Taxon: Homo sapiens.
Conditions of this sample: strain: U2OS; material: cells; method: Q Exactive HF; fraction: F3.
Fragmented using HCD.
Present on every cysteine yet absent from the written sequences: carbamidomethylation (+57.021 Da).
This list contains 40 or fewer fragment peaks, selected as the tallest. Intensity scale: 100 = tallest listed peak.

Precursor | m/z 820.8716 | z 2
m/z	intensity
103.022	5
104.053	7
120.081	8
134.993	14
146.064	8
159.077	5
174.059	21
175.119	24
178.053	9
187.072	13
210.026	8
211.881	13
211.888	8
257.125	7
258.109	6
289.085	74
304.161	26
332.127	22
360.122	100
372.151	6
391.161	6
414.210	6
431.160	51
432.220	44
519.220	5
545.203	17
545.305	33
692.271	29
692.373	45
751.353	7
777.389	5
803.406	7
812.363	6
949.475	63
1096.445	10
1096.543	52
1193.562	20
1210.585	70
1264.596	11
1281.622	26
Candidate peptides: {"(ac)-MDAANFEQFLQER": 0.99}
Modifications: acetylation on the N-terminus; Elemental formula: C71H105N19O24S; Backbone bonds with an ion: 11 of 12; Precursor neutral mass: 1639.729 Da; Order taken from the database: E7-Q8
Interpreted peaks:
103.022	5	?
104.053	7	Imm-M
120.081	8	Imm-F
134.993	14	?
146.064	8	a1
159.077	5	internal-DA-CO
174.059	21	b1
175.119	24	y1
178.053	9	?
187.072	13	internal-DA
210.026	8	?
211.881	13	?
211.888	8	?
257.125	7	internal-AAN
258.109	6	internal-EQ
289.085	74	b2
304.161	26	y2
332.127	22	a3
360.122	100	b3
372.151	6	internal-DAAN
391.161	6	internal-NFE
414.210	6	y3-H2O
431.160	51	b4
432.220	44	y3
519.220	5	internal-NFEQ
545.203	17	b5
545.305	33	y4
692.271	29	b6
692.373	45	y5
751.353	7	?
777.389	5	?
803.406	7	y6-NH3
812.363	6	parent-NH3 2+
949.475	63	y7
1096.445	10	b9
1096.543	52	y8
1193.562	20	y9-NH3
1210.585	70	y9
1264.596	11	y10-NH3
1281.622	26	y10